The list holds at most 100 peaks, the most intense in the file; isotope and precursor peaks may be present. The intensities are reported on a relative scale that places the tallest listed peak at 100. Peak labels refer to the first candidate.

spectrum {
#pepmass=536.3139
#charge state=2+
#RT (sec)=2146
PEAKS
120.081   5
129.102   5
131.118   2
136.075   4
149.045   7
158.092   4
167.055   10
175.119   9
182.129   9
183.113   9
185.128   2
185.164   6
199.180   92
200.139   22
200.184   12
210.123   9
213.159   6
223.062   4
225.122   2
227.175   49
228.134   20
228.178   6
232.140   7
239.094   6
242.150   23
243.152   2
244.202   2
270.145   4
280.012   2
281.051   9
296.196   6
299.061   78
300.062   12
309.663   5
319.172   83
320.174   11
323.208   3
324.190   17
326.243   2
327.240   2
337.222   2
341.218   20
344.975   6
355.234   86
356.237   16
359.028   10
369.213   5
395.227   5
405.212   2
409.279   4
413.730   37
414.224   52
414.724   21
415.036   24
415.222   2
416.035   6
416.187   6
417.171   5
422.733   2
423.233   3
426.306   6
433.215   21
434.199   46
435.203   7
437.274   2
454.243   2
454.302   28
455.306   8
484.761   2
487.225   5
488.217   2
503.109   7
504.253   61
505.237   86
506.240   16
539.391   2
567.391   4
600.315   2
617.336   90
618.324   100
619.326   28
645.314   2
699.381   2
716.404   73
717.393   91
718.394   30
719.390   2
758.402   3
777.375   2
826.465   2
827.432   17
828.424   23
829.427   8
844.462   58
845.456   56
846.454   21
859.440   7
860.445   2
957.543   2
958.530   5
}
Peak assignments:
  158.092 y1-NH3
  175.119 y1
  185.128 internal IA
  185.164 internal VI-CO
  199.180 a2
  200.139 internal QV-CO
  200.184 a2 isotope
  213.159 internal VI
  227.175 b2
  228.134 internal QV
  228.178 b2 isotope
  232.140 y2
  242.150 internal LQ
  243.152 internal LQ isotope
  319.172 y3
  320.174 y3 isotope
  327.240 a3
  337.222 b3-H2O
  341.218 internal LQV
  355.234 b3
  356.237 b3 isotope
  413.730 y8-H2O²⁺
  414.224 y8-NH3²⁺
  414.724 y8-NH3²⁺ isotope
  415.222 y8-NH3²⁺ 2nd isotope
  416.187 y4-NH3
  422.733 y8²⁺
  423.233 y8²⁺ isotope
  426.306 a4
  433.215 y4
  437.274 b4-NH3
  454.302 b4
  455.306 b4 isotope
  487.225 y5-NH3
  504.253 y5
  539.391 a5
  567.391 b5
  600.315 y6-NH3
  617.336 y6
  699.381 y7-NH3
  716.404 y7
  827.432 y8-NH3
  844.462 y8
  957.543 y9
Proposed peptides:
- LLQVIANSGR picked at isotope +1 [favoured, 80%]
- LLQVIAN[+0.9840]SGR [outside chance, 10%]
The 1 Da shift has two readings: isotope or deamidation.
Source protein: Armadillo-like helical domain containing protein 1 (ARMH1, Q6PIY5); Position in protein: 128-137; Species: Homo sapiens

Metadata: This sample is of Homo sapiens origin. Digest: trypsin. Precursor fragmentation: HCD.